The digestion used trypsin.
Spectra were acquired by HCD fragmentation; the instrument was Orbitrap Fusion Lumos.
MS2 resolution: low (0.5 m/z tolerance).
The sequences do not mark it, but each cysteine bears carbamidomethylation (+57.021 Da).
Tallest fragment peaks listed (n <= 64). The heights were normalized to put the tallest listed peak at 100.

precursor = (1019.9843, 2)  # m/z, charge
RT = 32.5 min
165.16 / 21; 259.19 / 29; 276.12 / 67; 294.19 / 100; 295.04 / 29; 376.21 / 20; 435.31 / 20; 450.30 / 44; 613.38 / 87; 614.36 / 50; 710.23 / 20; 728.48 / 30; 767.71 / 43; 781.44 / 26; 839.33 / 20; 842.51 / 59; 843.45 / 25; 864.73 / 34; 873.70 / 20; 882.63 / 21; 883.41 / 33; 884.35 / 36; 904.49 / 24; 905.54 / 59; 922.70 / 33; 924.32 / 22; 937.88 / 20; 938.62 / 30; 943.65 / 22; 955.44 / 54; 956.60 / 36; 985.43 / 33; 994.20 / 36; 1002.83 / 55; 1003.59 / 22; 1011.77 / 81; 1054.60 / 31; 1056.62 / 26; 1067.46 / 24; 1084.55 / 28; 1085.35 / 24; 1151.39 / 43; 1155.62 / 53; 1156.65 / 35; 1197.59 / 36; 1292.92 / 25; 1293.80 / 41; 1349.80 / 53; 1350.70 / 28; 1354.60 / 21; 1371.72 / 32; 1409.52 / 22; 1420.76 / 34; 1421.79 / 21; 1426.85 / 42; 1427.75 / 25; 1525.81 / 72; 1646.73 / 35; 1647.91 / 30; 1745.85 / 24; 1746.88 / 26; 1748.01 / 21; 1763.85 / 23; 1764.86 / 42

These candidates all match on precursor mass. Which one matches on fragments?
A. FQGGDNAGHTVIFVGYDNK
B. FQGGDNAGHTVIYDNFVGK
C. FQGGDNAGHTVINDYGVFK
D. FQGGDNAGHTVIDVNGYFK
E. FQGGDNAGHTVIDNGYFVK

Choice C (FQGGDNAGHTVINDYGVFK). The b and y ions that match come to 16 for A, 16 for B, 23 for C, 19 for D and 18 for E.

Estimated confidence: 99%
Ion assignments: 259.19 b2-NH3+; 276.12 b2+; 294.19 y2+; 376.21 y3-NH3+; 450.30 y4+; 613.38 y5+; 728.48 y6+; 842.51 y7+; 843.45 y7+ M+1; 873.70 b17++ or y17-H2O++; 882.63 y17++; 884.35 b9+; 955.44 y8+; 956.60 y8+ M+1; 985.43 b10+; 1054.60 y9+; 1067.46 b11-NH3+; 1084.55 b11+; 1155.62 y10+; 1156.65 y10+ M+1; 1197.59 b12+; 1349.80 y12+; 1350.70 y12+ M+1; 1420.76 y13+; 1421.79 y13+ M+1; 1646.73 b16+; 1647.91 b16+ M+1; 1745.85 b17+; 1746.88 b17+ M+1; 1763.85 y17+